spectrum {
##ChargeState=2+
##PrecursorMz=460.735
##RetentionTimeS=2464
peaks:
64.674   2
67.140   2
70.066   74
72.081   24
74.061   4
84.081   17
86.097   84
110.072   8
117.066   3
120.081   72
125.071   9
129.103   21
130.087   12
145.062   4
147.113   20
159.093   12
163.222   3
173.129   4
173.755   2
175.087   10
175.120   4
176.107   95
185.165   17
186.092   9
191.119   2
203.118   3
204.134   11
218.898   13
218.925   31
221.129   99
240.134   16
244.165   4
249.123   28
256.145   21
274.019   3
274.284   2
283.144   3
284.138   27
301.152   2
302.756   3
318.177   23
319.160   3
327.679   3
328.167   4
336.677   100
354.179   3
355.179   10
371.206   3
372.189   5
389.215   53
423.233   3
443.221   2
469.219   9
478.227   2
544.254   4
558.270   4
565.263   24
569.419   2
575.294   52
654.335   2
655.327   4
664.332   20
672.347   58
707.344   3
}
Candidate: FTPWANGK
Conf.: 0.99
PTMs: none
Monoisotopic mass: 919.4552 Da
Share of listed intensity explained: 63%
Backbone bonds with an ion: 6 of 7
Fragment assignments:
y1 147.113
y2 204.134
y3 318.177
y4 389.215
y5 575.294
y6 672.347
y6^2+ 336.677
b2 249.123
y1-H2O 129.103
y1-NH3 130.087
y3-NH3 301.152
y4-H2O 371.206
y4-NH3 372.189
y5-NH3 558.270
b3-H2O 328.167
a2 221.129
internal PW-CO 256.145
internal PW 284.138
internal PWA 355.179
internal PWAN 469.219
imm. P 70.066
imm. T 74.061
imm. K-NH3 84.081
imm. F 120.081
imm. W 159.093

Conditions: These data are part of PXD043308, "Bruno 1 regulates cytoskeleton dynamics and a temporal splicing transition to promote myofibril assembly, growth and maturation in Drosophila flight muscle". The sample was prepared from Drosophila melanogaster. Dissected flight muscle (30 flies per sample) processed with iST kit (trypsin); peptides separated on 25 cm C18 nanoLC column, 100 min gradient; Q Exactive HF, data-dependent top-10 acquisition, label-free. The sample: material: flight muscle. Digestion protease: trypsin. Instrument and fragmentation method: Q Exactive HF, HCD.